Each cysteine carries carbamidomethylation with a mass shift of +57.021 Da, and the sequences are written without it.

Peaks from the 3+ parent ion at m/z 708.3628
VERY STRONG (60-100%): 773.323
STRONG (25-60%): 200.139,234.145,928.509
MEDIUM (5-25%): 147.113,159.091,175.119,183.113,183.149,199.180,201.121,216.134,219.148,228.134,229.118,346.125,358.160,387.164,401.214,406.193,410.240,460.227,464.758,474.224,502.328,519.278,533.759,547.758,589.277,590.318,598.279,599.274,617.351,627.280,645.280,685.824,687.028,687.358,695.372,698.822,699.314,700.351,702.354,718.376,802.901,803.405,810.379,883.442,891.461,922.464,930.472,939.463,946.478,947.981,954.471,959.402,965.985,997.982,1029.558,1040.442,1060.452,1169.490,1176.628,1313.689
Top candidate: KSGYNM(ox)IHFTPIQAIGDSK
Posterior probability: 0.90
PTMs: oxidation on M6 | Mass error: +7.0 ppm | Backbone bonds with an ion: 12 of 18 | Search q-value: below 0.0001
Identified fragments:
y1	147.113
b2	216.134
y2	234.145
y4	406.193
int PIQA	410.240
y9²⁺	464.758
b8²⁺	474.224
y5	519.278
b9²⁺	547.758
b10-H2O²⁺	589.277
y6	590.318
b10²⁺	598.279
precursor-CH4SO³⁺	687.028
precursor-CH4SO³⁺ isotope	687.358
precursor-H2O³⁺	702.354
y7	718.376
b14²⁺	802.901
b14²⁺ isotope	803.405
b7	810.379
b8-CH4SO	883.442
y17-CH4SO²⁺	922.464
y9	928.509
y17²⁺	954.471
y18-CH4SO²⁺	965.985
y18²⁺	997.982
y10	1029.558
y11	1176.628
y12	1313.689

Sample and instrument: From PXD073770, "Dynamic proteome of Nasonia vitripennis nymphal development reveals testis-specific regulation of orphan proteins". Species: Nasonia vitripennis. Proteins were digested with trypsin. For these measurements the instrument was Q Exactive HF.